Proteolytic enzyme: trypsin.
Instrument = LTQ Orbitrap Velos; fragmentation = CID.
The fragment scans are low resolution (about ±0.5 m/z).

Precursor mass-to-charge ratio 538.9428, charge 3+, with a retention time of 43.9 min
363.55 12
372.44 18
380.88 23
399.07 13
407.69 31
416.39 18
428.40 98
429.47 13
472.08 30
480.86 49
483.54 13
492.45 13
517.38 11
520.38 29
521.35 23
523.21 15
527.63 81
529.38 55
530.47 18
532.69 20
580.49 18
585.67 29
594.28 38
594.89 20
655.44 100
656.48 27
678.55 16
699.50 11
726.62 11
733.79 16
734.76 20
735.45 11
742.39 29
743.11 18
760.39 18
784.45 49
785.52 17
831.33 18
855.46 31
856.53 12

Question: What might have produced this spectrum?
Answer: MKENEQAENLPIAK (confident, 99%)

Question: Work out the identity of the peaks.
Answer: {"655.44": "y6+", "784.45": "y7+", "855.46": "y8+", "492.45": "y9++", "678.55": "y12++", "760.39": "b6+", "380.88": "b6++", "831.33": "b7+", "416.39": "b7++", "480.86": "b8++", "594.28": "b10++", "699.50": "b12++", "428.40": "y8++ or y4+", "742.39": "y13++ or b6-H2O+", "656.48": "y6+ M+1", "785.52": "y7+ M+1", "856.53": "y8+ M+1"}

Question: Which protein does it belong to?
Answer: Methionine--tRNA ligase (metG, Q44951), residues 550 to 563.

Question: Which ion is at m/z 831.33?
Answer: The m/z 831.33 peak is b7+, meaning the first 7 residues (MKENEQA), charge 1+.